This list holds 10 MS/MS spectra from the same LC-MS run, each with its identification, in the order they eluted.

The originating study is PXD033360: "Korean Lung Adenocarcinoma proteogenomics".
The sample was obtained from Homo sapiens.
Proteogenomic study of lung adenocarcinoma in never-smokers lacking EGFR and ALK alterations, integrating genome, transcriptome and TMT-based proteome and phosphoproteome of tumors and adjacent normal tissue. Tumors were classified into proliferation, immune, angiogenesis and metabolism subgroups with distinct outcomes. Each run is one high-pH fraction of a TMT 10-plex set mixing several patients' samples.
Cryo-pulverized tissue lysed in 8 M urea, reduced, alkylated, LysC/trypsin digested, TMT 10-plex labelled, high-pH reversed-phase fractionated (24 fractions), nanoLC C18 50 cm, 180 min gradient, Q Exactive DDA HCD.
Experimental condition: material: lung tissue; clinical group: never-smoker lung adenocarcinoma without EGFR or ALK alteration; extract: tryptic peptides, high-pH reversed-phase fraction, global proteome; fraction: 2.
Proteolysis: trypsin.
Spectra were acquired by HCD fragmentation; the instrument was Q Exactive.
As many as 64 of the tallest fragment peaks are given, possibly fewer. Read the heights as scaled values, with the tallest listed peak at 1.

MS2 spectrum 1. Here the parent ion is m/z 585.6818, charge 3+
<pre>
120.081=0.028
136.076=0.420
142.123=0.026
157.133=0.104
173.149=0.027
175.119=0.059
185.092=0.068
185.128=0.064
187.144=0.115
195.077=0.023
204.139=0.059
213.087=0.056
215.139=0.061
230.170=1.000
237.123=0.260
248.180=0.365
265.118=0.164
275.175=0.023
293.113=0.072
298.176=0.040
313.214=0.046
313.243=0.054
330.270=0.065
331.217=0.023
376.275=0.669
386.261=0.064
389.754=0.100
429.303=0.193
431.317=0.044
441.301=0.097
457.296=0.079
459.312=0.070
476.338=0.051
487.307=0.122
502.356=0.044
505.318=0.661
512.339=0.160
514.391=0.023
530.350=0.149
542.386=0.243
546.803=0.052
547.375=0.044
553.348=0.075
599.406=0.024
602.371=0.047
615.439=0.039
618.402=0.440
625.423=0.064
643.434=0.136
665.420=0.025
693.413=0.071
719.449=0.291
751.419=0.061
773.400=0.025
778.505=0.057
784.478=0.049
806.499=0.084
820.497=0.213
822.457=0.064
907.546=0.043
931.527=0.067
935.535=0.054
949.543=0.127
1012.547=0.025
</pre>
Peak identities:
376.275 → y1 +K[TMT6plex]
505.318 → y2 +E
618.402 → y3 +L
719.449 → y4 +T
820.497 → y5 +T
949.543 → y6 +E
185.128 → b2 +LA
542.386 → b3 +K[TMT6plex]
643.434 → b4 +T
806.499 → b5 +Y
935.535 → b6 +E
487.307 → y2-H2O
931.527 → y6-H2O
625.423 → b4-H2O
313.214 → b4-H2O^2
157.133 → a2
514.391 → a3
615.439 → a4
778.505 → a5
907.546 → a6
187.144 → internal TL-CO
215.139 → internal TL
237.123 → internal TY-CO
265.118 → internal TY
293.113 → internal YE
429.303 → internal AK[TMT6plex]
431.317 → internal K[TMT6plex]T-CO
441.301 → internal K[TMT6plex]T-H2O
459.312 → internal K[TMT6plex]T
512.339 → internal AK[TMT6plex]T-H2O
530.350 → internal AK[TMT6plex]T
693.413 → internal AK[TMT6plex]TY
751.419 → internal K[TMT6plex]TYE
136.076 → Imm-Y
230.170 → tag ion
Peptide call: LAK[TMT6plex]TYETTLEK[TMT6plex] (prob. 99%)
Monoisotopic mass: 1754.0231 Da; Share of listed intensity explained: 79%

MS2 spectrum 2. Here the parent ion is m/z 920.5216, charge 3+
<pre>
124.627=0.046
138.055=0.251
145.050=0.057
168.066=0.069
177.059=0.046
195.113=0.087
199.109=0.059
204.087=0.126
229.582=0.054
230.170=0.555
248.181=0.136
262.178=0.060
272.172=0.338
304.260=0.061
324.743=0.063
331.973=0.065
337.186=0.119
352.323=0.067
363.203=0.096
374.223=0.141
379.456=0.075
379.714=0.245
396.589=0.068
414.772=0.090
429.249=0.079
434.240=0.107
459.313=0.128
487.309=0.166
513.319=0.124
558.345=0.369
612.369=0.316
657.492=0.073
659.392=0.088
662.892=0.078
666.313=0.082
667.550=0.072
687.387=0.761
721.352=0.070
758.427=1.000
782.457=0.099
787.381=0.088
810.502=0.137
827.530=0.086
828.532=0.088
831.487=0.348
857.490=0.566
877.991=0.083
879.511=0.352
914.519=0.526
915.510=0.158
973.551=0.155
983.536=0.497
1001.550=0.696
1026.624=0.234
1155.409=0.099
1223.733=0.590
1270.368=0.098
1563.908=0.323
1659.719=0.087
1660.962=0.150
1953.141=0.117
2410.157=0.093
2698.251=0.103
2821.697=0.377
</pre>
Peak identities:
827.530 → y5
513.319 → y7^2 +PT
1223.733 → y9 +PT
612.369 → y9^2
662.892 → y10^2 +T
1563.908 → y13 +PAA
782.457 → y13^2
1660.962 → y14 +P
879.511 → y15^2 +P
374.223 → b2 +[TMT6plex]-GS
487.309 → b3 +L
558.345 → b4 +A
687.387 → b5 +E
758.427 → b6 +A
857.490 → b7 +V
914.519 → b8 +G
1001.550 → b9 +S
810.502 → y5-NH3
983.536 → b9-H2O
459.313 → a3
659.392 → a5
973.551 → a9
195.113 → internal PP
199.109 → internal TP
337.186 → internal PPAA
363.203 → internal PPPA
434.240 → internal PPPAA
230.170 → tag ion
828.532 → y5 13C
Peptide call: [TMT6plex]-GSLAEAVGSPPPAATPTPTPPTRK[TMT6plex] via the M+1 peak (prob. 99%)
Monoisotopic mass: 2757.5431 Da; Share of listed intensity explained: 67%

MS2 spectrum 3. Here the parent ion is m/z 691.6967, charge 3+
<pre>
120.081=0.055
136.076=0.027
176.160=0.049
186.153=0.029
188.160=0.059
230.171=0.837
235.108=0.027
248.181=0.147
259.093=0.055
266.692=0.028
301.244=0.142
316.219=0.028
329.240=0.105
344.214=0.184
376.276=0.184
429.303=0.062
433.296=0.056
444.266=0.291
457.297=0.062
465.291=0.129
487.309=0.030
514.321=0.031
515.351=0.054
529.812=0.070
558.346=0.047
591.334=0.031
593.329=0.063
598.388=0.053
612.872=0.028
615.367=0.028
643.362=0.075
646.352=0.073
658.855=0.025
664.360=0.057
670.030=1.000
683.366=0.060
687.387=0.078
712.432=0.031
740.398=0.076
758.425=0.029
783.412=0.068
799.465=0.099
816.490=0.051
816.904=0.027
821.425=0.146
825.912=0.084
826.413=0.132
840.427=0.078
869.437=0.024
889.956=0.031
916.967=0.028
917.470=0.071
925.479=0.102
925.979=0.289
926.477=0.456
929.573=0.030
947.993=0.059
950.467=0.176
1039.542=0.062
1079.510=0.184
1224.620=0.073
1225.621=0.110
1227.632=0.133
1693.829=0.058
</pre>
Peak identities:
376.276 → y1 +K[TMT6plex]
266.692 → y2^2 +R
329.240 → b1 +[TMT6plex]-V
444.266 → b2 +D
591.334 → b3 +F
821.425 → b5 +TE
950.467 → b6 +E
1079.510 → b7 +E
515.351 → y2-NH3
816.490 → y5-CH4SO
929.573 → y6-CH4SO
301.244 → a1
670.030 → parent-CH4SO^3
120.081 → Imm-F
230.171 → tag ion
Peptide call: [TMT6plex]-VDFTEEEISNM[Oxidation]RK[TMT6plex] via the M+1 peak (prob. 99%)
Monoisotopic mass: 2071.0662 Da; Share of listed intensity explained: 47%

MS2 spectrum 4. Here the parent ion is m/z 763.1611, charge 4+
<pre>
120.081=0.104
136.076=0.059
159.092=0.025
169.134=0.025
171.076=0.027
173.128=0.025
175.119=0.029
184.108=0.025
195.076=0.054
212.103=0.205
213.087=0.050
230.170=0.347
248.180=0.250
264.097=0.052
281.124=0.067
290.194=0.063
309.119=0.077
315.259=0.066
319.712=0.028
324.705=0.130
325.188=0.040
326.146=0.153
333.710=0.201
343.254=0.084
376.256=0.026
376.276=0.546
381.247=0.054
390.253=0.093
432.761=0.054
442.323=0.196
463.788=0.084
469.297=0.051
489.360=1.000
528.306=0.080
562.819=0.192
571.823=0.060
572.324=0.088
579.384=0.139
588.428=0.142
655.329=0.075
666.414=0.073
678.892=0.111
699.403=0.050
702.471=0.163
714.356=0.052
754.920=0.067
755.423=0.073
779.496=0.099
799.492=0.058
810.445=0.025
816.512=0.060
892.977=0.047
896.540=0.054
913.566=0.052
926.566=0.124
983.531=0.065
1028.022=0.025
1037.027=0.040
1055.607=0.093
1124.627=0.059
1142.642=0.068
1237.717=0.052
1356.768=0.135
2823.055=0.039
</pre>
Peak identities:
376.276 → y1 +K[TMT6plex]
489.360 → y2 +L
588.428 → y3 +V
702.471 → y4 +N
816.512 → y5 +N
913.566 → y6 +P
343.254 → b1 +[TMT6plex]-L
442.323 → b2 +V
579.384 → b3 +H
290.194 → b3^2
666.414 → b4 +S
333.710 → b4^2
779.496 → b5 +L
390.253 → b5^2
926.566 → b6 +F
463.788 → b6^2
1055.607 → b7 +E
528.306 → b7^2
1142.642 → b8 +S
571.823 → b8^2
799.492 → y5-NH3
896.540 → y6-NH3
324.705 → b4-H2O^2
381.247 → b5-H2O^2
1124.627 → b8-H2O
562.819 → b8-H2O^2
1237.717 → b9-H2O
315.259 → a1
184.108 → internal NP-CO
212.103 → internal NP
326.146 → internal NPN
120.081 → Imm-F
230.170 → tag ion
572.324 → b8^2 13C
Peptide call: [TMT6plex]-LVHSLFESIM[Oxidation]STQESSNPNNVLK[TMT6plex] via the M+1 peak (prob. 95%)
Monoisotopic mass: 3047.6003 Da; Share of listed intensity explained: 74%

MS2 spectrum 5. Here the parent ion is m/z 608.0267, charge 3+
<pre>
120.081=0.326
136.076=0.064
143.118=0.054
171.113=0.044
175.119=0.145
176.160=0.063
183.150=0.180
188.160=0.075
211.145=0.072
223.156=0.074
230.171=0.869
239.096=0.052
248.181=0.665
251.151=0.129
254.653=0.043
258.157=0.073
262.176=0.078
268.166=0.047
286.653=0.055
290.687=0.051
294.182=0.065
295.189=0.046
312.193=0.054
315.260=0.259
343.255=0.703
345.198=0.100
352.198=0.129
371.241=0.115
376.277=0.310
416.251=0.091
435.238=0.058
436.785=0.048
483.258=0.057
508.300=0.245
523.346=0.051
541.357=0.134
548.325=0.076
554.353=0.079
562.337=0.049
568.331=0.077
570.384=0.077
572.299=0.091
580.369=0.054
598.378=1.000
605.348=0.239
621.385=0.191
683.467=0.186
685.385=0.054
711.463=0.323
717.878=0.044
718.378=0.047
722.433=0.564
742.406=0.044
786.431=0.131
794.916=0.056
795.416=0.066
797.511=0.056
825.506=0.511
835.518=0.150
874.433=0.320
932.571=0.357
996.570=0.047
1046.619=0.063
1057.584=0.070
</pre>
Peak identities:
175.119 → y1 +R
435.238 → y3 +IM[Oxidation]
572.299 → y4 +H
286.653 → y4^2
685.385 → y5 +L
786.431 → y6 +T
996.570 → y8 +PL
343.255 → b1 +[TMT6plex]-L
541.357 → b3 +PT
598.378 → b4 +G
711.463 → b5 +I
825.506 → b6 +N
258.157 → y2-CH4SO
371.241 → y3-CH4SO
508.300 → y4-CH4SO
254.653 → y4-CH4SO^2
621.385 → y5-CH4SO
722.433 → y6-CH4SO
835.518 → y7-CH4SO
932.571 → y8-CH4SO
1046.619 → y9-CH4SO
523.346 → b3-H2O
580.369 → b4-H2O
315.260 → a1
570.384 → a4
683.467 → a5
797.511 → a6
294.182 → internal PLT-H2O
312.193 → internal PLT
352.198 → internal TLH
483.258 → internal PTGIN
562.337 → internal PLTLH
230.171 → tag ion
Peptide call: [TMT6plex]-LPTGINPLTLHIM[Oxidation]R via the M+1 peak (prob. 99%)
Monoisotopic mass: 1820.0545 Da; Share of listed intensity explained: 65%

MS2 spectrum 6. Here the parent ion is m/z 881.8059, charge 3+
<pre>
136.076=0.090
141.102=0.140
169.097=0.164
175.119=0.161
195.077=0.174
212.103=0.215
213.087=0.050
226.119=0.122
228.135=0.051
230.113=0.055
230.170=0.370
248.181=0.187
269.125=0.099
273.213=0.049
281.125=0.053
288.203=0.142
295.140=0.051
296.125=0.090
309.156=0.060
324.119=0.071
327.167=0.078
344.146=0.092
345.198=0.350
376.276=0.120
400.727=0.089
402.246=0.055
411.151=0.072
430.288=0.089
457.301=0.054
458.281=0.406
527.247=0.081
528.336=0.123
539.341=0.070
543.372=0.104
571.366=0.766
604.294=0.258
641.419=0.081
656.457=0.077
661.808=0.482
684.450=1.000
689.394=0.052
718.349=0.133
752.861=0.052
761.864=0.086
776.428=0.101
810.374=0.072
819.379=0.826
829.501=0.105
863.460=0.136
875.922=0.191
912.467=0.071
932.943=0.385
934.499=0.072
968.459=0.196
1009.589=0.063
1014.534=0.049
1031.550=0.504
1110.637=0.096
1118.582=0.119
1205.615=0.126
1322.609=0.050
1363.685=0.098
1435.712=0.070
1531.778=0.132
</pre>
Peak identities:
175.119 → y1 +R
402.246 → y3 +LN
689.394 → y6 +SSL
776.428 → y7 +S
863.460 → y8 +S
934.499 → y9 +A
1031.550 → y10 +P
1118.582 → y11 +S
1205.615 → y12 +S
1363.685 → y14 +GT
1531.778 → y16 +PA
345.198 → b1 +[TMT6plex]-D
458.281 → b2 +L
571.366 → b3 +I
684.450 → b4 +L
1009.589 → b8
1110.637 → b9 +T
430.288 → a2
543.372 → a3
656.457 → a4
141.102 → internal PA-CO
169.097 → internal PA
212.103 → internal PN
226.119 → internal PAG
228.135 → internal LN
230.113 → internal AGT
269.125 → internal PNG
327.167 → internal GTPA
230.170 → tag ion
Peptide call: [TMT6plex]-DLILPNGGTPAGTSSPASSSSLLNR via the M+2 peak (prob. 99%)
Monoisotopic mass: 2640.3922 Da; Share of listed intensity explained: 55%

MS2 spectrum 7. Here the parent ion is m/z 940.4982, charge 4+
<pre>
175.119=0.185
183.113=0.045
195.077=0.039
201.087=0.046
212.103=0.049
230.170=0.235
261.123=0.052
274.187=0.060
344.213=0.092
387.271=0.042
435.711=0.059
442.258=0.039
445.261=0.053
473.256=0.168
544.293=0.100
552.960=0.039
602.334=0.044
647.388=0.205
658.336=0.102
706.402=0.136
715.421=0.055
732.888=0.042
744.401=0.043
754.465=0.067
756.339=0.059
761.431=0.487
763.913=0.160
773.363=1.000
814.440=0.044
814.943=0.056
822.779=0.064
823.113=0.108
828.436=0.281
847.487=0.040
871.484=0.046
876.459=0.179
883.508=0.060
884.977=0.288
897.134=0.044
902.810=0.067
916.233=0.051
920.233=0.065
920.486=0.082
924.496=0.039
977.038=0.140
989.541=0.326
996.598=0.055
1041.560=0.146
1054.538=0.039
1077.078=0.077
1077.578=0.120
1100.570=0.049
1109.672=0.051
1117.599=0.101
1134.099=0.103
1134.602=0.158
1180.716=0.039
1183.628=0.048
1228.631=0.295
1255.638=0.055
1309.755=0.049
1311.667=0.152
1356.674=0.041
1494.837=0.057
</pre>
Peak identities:
175.119 → y1 +R
274.187 → y2 +V
387.271 → y3 +I
647.388 → y5 +PY
761.431 → y6 +N
876.459 → y7 +D
989.541 → y8 +L
1117.599 → y9 +Q
344.213 → b1 +[TMT6plex]-N
473.256 → b2 +E
544.293 → b3 +A
658.336 → b4 +N
773.363 → b5 +D
1054.538 → b8 +PAL
706.402 → b9^2 +K[TMT6plex]
763.913 → b10^2 +D
828.436 → b11^2 +E
884.977 → b12^2 +L
977.038 → b14^2 +LA
1041.560 → b15^2 +E
1077.078 → b16^2 +A
1134.099 → b17^2 +N
1183.628 → b18^2 +V
744.401 → y6-NH3
1100.570 → y9-NH3
1228.631 → y10-NH3
756.339 → b5-NH3
445.261 → a2
201.087 → internal EA
212.103 → internal NP
261.123 → internal PY
602.334 → internal K[TMT6plex]DE
715.421 → internal LK[TMT6plex]DE
754.465 → internal PALK[TMT6plex]D
883.508 → internal PALK[TMT6plex]DE
230.170 → tag ion
1077.578 → b16^2 13C
1134.602 → b17^2 13C
Peptide call: [TMT6plex]-NEANDPALK[TMT6plex]DELLAEANVM[Oxidation]QQLDNPYIVR via the M+1 peak (prob. 90%)
Monoisotopic mass: 3756.9398 Da; Share of listed intensity explained: 80%

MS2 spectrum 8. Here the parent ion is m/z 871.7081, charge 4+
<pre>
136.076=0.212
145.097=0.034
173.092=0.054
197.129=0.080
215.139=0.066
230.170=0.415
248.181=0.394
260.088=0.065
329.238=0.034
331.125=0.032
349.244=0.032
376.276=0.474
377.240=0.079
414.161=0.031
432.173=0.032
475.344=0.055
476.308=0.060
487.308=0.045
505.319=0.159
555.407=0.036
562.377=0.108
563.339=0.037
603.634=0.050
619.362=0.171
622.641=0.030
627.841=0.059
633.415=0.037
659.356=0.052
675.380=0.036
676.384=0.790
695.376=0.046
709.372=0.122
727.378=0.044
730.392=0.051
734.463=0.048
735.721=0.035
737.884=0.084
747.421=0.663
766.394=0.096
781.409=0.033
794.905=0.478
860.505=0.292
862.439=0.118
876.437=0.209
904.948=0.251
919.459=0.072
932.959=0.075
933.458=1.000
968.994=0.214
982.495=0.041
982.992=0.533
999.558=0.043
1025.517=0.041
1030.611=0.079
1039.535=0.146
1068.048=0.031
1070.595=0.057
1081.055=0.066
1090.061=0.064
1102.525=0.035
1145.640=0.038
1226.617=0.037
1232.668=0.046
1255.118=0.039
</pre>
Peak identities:
376.276 → y1 +K[TMT6plex]
475.344 → y2 +V
562.377 → y3 +S
633.415 → y4 +A
734.463 → y5 +T
329.238 → b1 +[TMT6plex]-V
555.407 → b3 +LL
999.558 → b7
1070.595 → b8 +A
1102.525 → b18^2
230.170 → tag ion
Peptide call: [TMT6plex]-VLLGEEEALEDDSESRSDVSSSALTASVK[TMT6plex] via the M+2 peak (prob. 90%)
Monoisotopic mass: 3480.7725 Da; Share of listed intensity explained: 15%

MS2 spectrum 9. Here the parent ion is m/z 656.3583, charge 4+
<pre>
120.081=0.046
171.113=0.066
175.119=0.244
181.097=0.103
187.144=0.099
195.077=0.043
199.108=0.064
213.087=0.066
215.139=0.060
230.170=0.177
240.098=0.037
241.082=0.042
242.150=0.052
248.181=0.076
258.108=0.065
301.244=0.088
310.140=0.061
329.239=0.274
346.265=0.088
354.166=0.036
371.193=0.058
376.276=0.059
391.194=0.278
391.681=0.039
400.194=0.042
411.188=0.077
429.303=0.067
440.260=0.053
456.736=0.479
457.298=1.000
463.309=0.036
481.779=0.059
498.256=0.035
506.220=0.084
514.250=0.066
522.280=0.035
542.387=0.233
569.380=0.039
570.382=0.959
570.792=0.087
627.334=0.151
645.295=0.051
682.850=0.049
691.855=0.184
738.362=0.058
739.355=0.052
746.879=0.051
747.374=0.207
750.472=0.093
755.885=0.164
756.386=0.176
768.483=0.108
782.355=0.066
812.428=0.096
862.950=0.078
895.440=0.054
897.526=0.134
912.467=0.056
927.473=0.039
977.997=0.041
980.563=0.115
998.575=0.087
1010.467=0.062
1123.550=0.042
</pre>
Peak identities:
175.119 → y1 +R
391.194 → y3 +SE
506.220 → y4 +D
400.194 → y6^2 +HR
912.467 → y7 +L
456.736 → y7^2
514.250 → y8^2 +D
570.792 → y9^2 +L
627.334 → y10^2 +L
691.855 → y11^2 +E
755.885 → y12^2 +Q
812.428 → y13^2 +L
862.950 → y14^2 +T
927.473 → y15^2 +E
977.997 → y16^2 +T
329.239 → b1 +[TMT6plex]-V
457.298 → b2 +Q
570.382 → b3 +L
768.483 → b5 +PT
897.526 → b6 +E
998.575 → b7 +T
645.295 → y5-NH3
782.355 → y6-NH3
391.681 → y6-NH3^2
895.440 → y7-NH3
1010.467 → y8-NH3
1123.550 → y9-NH3
682.850 → y11-H2O^2
746.879 → y12-H2O^2
747.374 → y12-NH3^2
750.472 → b5-H2O
301.244 → a1
429.303 → a2
542.387 → a3
171.113 → internal PT-CO
181.097 → internal PT-H2O
187.144 → internal TL-CO
199.108 → internal PT
215.139 → internal TL
240.098 → internal QE-H2O
242.150 → internal QL
258.108 → internal QE
371.193 → internal LQE
522.280 → internal DLHR
230.170 → tag ion
756.386 → y12^2 13C
Peptide call: [TMT6plex]-VQLPTETLQELLDLHRDSER via the M+1 peak (prob. 99%)
Monoisotopic mass: 2620.4023 Da; Share of listed intensity explained: 87%

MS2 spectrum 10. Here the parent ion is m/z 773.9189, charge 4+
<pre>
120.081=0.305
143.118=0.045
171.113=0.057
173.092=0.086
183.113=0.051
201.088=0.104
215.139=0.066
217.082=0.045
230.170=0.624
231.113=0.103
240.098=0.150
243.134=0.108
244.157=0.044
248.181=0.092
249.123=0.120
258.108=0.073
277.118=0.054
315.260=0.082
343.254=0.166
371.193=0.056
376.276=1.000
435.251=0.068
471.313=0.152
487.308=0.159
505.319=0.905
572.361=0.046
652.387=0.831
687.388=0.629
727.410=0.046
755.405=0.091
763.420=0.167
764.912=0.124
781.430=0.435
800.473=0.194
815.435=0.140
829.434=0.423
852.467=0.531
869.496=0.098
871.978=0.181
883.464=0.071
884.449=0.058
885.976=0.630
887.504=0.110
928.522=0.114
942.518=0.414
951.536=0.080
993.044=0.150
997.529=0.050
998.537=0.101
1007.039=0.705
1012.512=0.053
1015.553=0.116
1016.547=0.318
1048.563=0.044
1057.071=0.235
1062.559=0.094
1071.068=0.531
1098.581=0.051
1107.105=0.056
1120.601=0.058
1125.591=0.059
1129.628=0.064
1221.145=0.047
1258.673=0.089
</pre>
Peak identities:
376.276 → y1 +K[TMT6plex]
505.319 → y2 +E
652.387 → y3 +F
781.430 → y4 +E
852.467 → y5 +A
951.536 → y6 +V
343.254 → b1 +[TMT6plex]-L
471.313 → b2 +Q
572.361 → b3 +T
687.388 → b4 +D
800.473 → b5 +I
887.504 → b6 +S
1016.547 → b7 +E
1129.628 → b8 +L
1258.673 → b9 +E
764.912 → b11^2 +NR
829.434 → b12^2 +E
885.976 → b13^2 +L
942.518 → b14^2 +L
1007.039 → b15^2 +E
1071.068 → b16^2 +Q
1120.601 → b17^2 +V
487.308 → y2-H2O
244.157 → y2-H2O^2
763.420 → y4-H2O
1062.559 → y7-NH3
869.496 → b6-H2O
998.537 → b7-H2O
315.260 → a1
143.118 → internal VA-CO
171.113 → internal VA
173.092 → internal AE-CO
201.088 → internal AE
215.139 → internal EL-CO
217.082 → internal TD
240.098 → internal EQ-H2O
243.134 → internal EL
249.123 → internal EF-CO
258.108 → internal EQ
277.118 → internal EF
371.193 → internal LEQ
120.081 → Imm-F
230.170 → tag ion
Peptide call: [TMT6plex]-LQTDISELENRELLEQVAEFEK[TMT6plex] via the M+1 peak (prob. 99%)
Monoisotopic mass: 3090.6491 Da; Share of listed intensity explained: 86%